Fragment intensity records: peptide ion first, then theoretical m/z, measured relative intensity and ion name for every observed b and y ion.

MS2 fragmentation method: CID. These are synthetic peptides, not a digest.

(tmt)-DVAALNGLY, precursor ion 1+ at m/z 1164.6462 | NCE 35
345.197=7 "b(1)"
444.266=13 "b(2)"
515.303=28 "b(3)"
586.340=40 "b(4)"
699.424=42 "b(5)"
813.467=39 "b(6)"
870.488=55 "b(7)"
983.572=100 "b(8)"

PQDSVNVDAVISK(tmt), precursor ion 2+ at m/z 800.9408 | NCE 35
226.119=3 "b(2)"
341.146=29 "b(3)"
376.276=32 "y(1)"
428.178=5 "b(4)"
463.308=53 "y(2)"
480.800=3 "y(7)(2+)"
527.246=12 "b(5)"
576.392=84 "y(3)"
587.356=4 "y(9)(2+)"
641.289=14 "b(6)"
675.460=39 "y(4)"
688.385=9 "y(11)(2+)"
740.357=33 "b(7)"
746.497=74 "y(5)"
752.414=4 "y(12)(2+)"
855.384=26 "b(8)"
861.524=100 "y(6)"
926.421=12 "b(9)"
960.593=33 "y(7)"
1025.490=22 "b(10)"
1074.636=68 "y(8)"
1138.574=14 "b(11)"
1173.704=12 "y(9)"
1225.606=8 "b(12)"
1260.736=12 "y(10)"
1375.763=21 "y(11)"

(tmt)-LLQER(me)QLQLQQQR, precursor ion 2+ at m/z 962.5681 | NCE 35
303.178=3 "y(2)"
343.254=48 "b(1)"
400.722=1 "y(6)(2+)"
431.236=6 "y(3)"
456.338=42 "b(2)"
457.264=10 "y(7)(2+)"
506.311=6 "b(6)(2+)"
521.294=2 "y(8)(2+)"
559.295=11 "y(4)"
562.853=15 "b(7)(2+)"
584.397=51 "b(3)"
606.352=27 "y(9)(2+)"
626.882=13 "b(8)(2+)"
670.873=9 "y(10)(2+)"
672.379=18 "y(5)"
683.424=16 "b(9)(2+)"
713.440=100 "b(4)"
734.903=16 "y(11)(2+)"
747.454=25 "b(10)(2+)"
791.445=18 "y(12)(2+)"
800.437=20 "y(6)"
811.483=47 "b(11)(2+)"
875.512=100 "b(12)(2+)"
883.556=48 "b(5)"
913.521=39 "y(7)"
1011.615=9 "b(6)"
1041.580=32 "y(8)"
1124.699=15 "b(7)"
1211.697=53 "y(9)"
1252.757=19 "b(8)"
1340.739=6 "y(10)"
1365.842=19 "b(9)"
1468.798=2 "y(11)"
1493.900=16 "b(10)"
1581.882=6 "y(12)"
1621.959=11 "b(11)"
1750.017=28 "b(12)"

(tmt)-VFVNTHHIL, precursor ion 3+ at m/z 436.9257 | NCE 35
132.102=5 "y(1)"
245.186=9 "y(2)"
260.156=2 "y(4)(2+)"
310.679=6 "y(5)(2+)"
329.239=4 "b(1)"
367.701=13 "y(6)(2+)"
382.245=6 "y(3)"
417.235=6 "y(7)(2+)"
464.266=8 "b(6)(2+)"
476.307=36 "b(2)"
490.769=2 "y(8)(2+)"
519.304=34 "y(4)"
532.796=100 "b(7)(2+)"
575.375=30 "b(3)"
589.338=53 "b(8)(2+)"
620.352=12 "y(5)"
689.418=11 "b(4)"
734.394=10 "y(6)"
790.466=2 "b(5)"
927.525=7 "b(6)"

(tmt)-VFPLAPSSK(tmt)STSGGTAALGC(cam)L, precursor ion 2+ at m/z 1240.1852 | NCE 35
476.307=33 "b(2)"
533.275=3 "y(5)"
573.360=7 "b(3)"
604.312=2 "y(6)"
686.444=40 "b(4)"
757.481=61 "b(5)"
787.471=8 "b(11)(2+)"
819.403=4 "y(9)"
830.987=1 "b(12)(2+)"
854.534=2 "b(6)"
859.498=2 "b(13)(2+)"
861.948=6 "y(16)(2+)"
888.009=6 "b(14)(2+)"
897.467=11 "y(17)(2+)"
938.533=23 "b(15)(2+)"
941.566=5 "b(7)"
974.051=58 "b(16)(2+)"
1002.535=13 "y(19)(2+)"
1007.483=2 "y(11)"
1009.570=100 "b(17)(2+)"
1028.598=2 "b(8)"
1066.112=92 "b(18)(2+)"
1076.069=19 "y(20)(2+)"
1094.515=37 "y(12)"
1174.638=43 "b(20)(2+)"
1385.856=8 "b(9)"
1451.773=3 "y(13)"
1472.888=6 "b(10)"
1538.805=5 "y(14)"
1573.935=5 "b(11)"
1625.837=8 "y(15)"
1660.967=6 "b(12)"
1722.889=70 "y(16)"
1775.010=3 "b(14)"
1793.927=20 "y(17)"
1876.058=3 "b(15)"
1907.010=3 "y(18)"
1947.095=4 "b(16)"

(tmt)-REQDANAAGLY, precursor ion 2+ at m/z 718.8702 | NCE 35
295.165=2 "y(2)"
386.271=3 "b(1)"
415.222=2 "b(5)(2+)"
423.224=2 "y(4)"
472.243=14 "b(6)(2+)"
494.261=13 "y(5)"
507.762=16 "b(7)(2+)"
515.314=4 "b(2)"
543.281=26 "b(8)(2+)"
571.791=82 "b(9)(2+)"
608.304=1 "y(6)"
628.333=100 "b(10)(2+)"
643.372=3 "b(3)"
679.341=7 "y(7)"
758.399=30 "b(4)"
829.437=4 "b(5)"
943.479=6 "b(6)"
1014.517=6 "b(7)"
1085.554=8 "b(8)"
1142.575=14 "b(9)"
1255.659=2 "b(10)"

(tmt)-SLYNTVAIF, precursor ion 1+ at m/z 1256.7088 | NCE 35
430.286=3 "b(2)"
593.350=7 "b(3)"
707.393=12 "b(4)"
808.440=25 "b(5)"
907.509=47 "b(6)"
978.546=94 "b(7)"
1091.630=100 "b(8)"